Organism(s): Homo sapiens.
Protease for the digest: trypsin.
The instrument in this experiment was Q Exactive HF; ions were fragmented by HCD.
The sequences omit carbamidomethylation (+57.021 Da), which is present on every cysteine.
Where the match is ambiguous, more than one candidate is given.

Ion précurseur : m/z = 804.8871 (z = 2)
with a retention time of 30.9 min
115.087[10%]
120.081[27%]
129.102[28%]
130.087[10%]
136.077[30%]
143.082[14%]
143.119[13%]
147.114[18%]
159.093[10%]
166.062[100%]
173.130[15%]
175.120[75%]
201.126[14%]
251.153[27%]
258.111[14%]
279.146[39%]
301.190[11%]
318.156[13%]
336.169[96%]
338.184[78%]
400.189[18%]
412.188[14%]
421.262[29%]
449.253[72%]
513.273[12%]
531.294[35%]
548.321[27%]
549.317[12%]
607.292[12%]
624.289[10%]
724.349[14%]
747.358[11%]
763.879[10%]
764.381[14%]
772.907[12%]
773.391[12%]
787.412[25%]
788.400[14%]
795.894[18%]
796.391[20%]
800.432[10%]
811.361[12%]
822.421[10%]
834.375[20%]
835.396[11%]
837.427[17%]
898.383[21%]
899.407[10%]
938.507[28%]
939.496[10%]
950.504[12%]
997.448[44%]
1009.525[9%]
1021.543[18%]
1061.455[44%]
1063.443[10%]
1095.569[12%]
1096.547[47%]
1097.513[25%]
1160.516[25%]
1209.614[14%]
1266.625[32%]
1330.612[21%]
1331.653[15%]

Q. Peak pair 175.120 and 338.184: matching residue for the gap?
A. Between the peaks lies a gap of 163.064, matching tyrosine (Y), for which the residue mass is 163.063.

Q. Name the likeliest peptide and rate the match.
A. (fo)-HIGLVYSGM(ox)GPDYR
Reliability: highly likely

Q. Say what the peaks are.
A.
ion	m/z
immonium Y	136.077
b1	166.062
y1	175.120
a2	251.153
b2	279.146
b3-H2O	318.156
b3	336.169
y2	338.184
b4	449.253
b5	548.321
y5	607.292
y8-CH4SO	834.375
b8-H2O	837.427
y8	898.383
y9-CH4SO	997.448
y10	1160.516
y12-CH4SO	1266.625
y12	1330.612

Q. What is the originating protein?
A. Proteasome subunit alpha type-2 (PSMA2, P25787), residues 71 to 84.

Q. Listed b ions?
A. b1, b2, b3, b4 and b5.

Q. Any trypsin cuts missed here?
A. None were missed.

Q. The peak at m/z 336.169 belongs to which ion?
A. The ion at m/z 336.169 is b3, corresponding to the first 3 residues (HIG), charge 1+.